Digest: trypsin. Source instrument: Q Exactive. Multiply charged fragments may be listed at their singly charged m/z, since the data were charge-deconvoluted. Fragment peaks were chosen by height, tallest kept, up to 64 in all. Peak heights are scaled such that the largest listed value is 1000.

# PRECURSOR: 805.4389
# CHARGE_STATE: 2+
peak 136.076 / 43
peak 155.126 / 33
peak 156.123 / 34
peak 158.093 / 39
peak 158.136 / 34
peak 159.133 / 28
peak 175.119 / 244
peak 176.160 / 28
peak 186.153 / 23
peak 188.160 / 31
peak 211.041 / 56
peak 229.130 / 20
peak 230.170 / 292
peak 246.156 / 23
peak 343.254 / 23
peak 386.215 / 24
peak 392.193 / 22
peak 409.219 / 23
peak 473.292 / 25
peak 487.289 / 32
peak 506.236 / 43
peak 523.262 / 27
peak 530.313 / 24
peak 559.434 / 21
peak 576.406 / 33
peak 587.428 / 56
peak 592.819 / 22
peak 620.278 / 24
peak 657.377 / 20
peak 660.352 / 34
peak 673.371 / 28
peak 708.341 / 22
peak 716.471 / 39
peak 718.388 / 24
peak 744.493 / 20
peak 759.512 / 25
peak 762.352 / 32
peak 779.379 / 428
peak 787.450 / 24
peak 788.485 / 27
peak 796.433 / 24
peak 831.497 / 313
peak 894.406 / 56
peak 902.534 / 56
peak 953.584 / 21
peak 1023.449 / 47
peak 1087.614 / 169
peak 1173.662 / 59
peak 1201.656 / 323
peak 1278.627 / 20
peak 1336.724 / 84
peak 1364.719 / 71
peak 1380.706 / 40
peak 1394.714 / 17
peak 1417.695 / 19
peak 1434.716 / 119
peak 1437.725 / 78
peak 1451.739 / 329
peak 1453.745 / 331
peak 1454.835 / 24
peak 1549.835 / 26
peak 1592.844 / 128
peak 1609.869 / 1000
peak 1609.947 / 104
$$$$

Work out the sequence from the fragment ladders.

In neutral form, the 2+ precursor at m/z 805.4389 has a mass of 1608.863 Da.

y series, C-terminal end first, starting from the mass of water plus a proton (19.018):
y1 175.119: +156.101 = R
y2 246.156: +71.037 = A
y3 409.219: +163.063 = Y
y4 523.262: +114.043 = N
y6 708.341: +185.079 = a gap (could be A + N, or G + Q, in either order)
y7 779.379: +71.038 = A
y8 894.406: +115.027 = D
y9 1023.449: +129.043 = E
Last y ion to MH+: 586.42 = K(+229.16) with the terminal +229.16

Starting from a proton (1.007), the b series reads from the N-terminus:
b1 587.428: +586.421 = K(+229.16) with the terminal +229.16
b2 716.471: +129.043 = E
b3 831.497: +115.026 = D
b4 902.534: +71.037 = A
b6 1087.614: +185.080 = a gap (could be A + N, or G + Q, in either order)
b7 1201.656: +114.042 = N
b8 1364.719: +163.063 = Y
MH+ minus water minus the last b ion: 227.14 = a gap (could be A + R, or L/I + N, or Q + V, in either order)

Reading, N- to C-terminus: (tmt)-K(tmt)EDA<185.080>NYAR (unresolved stretches are given as masses).

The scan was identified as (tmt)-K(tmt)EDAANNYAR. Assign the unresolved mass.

AN accounts for the 185.080 gap (calc. 185.080).
Total: 1608.863 Da calculated, 1608.863 Da from the precursor.

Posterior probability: 0.99
Peak labels:
- 175.119: y1 +R
- 246.156: y2 +A
- 409.219: y3 +Y
- 523.262: y4 +N
- 708.341: y6 +AN
- 779.379: y7 +A
- 894.406: y8 +D
- 1023.449: y9 +E
- 587.428: b1 +(tmt)-K(tmt)
- 716.471: b2 +E
- 831.497: b3 +D
- 902.534: b4 +A
- 487.289: b5^2 +A
- 1087.614: b6 +N
- 1201.656: b7 +N
- 1364.719: b8 +Y
- 718.388: b9^2 +A
- 158.093: y1-NH3
- 229.130: y2-NH3
- 392.193: y3-NH3
- 506.236: y4-NH3
- 620.278: y5-NH3
- 762.352: y7-NH3
- 592.819: b7-NH3^2
- 559.434: a1
- 1173.662: a7
- 1336.724: a8
- 796.433: p-H2O^2
- 1609.869: p
- 136.076: imm. Y
- 230.170: tag ion